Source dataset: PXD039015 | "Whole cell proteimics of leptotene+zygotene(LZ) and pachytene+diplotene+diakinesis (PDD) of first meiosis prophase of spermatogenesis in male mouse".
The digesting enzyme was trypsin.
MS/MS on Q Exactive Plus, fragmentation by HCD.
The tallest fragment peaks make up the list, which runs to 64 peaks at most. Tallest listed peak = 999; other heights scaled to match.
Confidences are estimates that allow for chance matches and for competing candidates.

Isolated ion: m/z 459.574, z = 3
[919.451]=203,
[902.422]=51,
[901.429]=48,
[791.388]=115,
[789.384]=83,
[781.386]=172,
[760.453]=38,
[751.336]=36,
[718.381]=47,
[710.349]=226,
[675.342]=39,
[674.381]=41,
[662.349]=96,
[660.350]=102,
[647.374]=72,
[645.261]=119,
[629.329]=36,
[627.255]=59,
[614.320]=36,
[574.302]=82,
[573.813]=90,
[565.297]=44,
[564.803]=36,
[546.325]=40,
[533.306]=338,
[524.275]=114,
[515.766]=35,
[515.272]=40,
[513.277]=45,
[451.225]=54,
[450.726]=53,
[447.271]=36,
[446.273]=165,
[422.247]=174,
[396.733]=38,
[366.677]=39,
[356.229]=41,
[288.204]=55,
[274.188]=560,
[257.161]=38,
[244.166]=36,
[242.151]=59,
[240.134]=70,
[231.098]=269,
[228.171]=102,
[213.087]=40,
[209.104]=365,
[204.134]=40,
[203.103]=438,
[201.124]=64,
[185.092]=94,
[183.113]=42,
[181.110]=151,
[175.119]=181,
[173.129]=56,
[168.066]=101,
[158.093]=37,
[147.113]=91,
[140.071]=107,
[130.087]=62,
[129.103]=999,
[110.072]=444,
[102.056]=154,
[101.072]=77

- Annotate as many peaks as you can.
  101.072 (imm. Q); 102.056 (imm. E); 158.093 (y1-NH3); 175.119 (y1); 203.103 (a2); 213.087 (b2-H2O); 231.098 (b2); 288.204 (y2); 356.229 (internal VKQ); 446.273 (y4); 451.225 (y8-H2O 2+); 515.272 (y9-H2O 2+); 515.766 (y9-NH3 2+); 524.275 (y9 2+); 533.306 (y5); 564.803 (y10-H2O 2+); 565.297 (y10-NH3 2+); 573.813 (y10 2+); 629.329 (y11-H2O 2+); 662.349 (y6); 791.388 (y7); 902.422 (y8-NH3); 919.451 (y8)

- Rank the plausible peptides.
  TEVKQEESGTLR (prob. 0.99)

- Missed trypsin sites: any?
  The sequence shows 1: after K4.

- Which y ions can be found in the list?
  y1, y2, y4, y5, y6, y7, y8, y9 and y10.

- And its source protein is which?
  DNA ligase 1 (Lig1, P37913), residues 240 to 251.

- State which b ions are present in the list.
  b2.